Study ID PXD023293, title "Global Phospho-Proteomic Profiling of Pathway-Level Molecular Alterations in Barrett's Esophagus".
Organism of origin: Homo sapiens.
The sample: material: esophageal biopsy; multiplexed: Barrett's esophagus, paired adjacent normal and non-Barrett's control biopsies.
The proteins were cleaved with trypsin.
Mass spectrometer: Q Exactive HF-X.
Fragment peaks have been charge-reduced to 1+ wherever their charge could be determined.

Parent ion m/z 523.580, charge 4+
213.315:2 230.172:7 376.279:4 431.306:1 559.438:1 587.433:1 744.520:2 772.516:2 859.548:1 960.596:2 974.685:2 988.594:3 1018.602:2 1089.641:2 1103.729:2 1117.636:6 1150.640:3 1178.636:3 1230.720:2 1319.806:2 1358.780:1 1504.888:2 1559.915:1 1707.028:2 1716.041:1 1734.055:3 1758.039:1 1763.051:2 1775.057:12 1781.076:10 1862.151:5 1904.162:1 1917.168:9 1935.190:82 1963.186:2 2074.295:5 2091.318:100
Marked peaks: 230.172 tag ion, 376.279 y1, 431.306 y3++, 559.438 a1, 587.433 b1, 744.520 a3, 772.516 b3, 859.548 b4, 960.596 a5, 974.685 y4, 988.594 b5, 1089.641 a6, 1103.729 y5, 1117.636 b6, 1230.720 b7, 1319.806 y7, 1358.780 b8, 1504.888 y9, 1716.041 b9, 2091.318 precursor
Putative peptide: [TMT6plex]-K[TMT6plex]GQSEEIQK[TMT6plex]K[TMT6plex] [high, 90%]
Mods: a TMT 6/10/11-plex tag on the N-terminus, a TMT 6/10/11-plex tag on K1, a TMT 6/10/11-plex tag on K9 and a TMT 6/10/11-plex tag on K10
Elemental formula: C81[13C]16H167N19[15N]4O26
Theoretical neutral mass: 2090.2871 Da
Backbone bonds with an ion: 8 of 9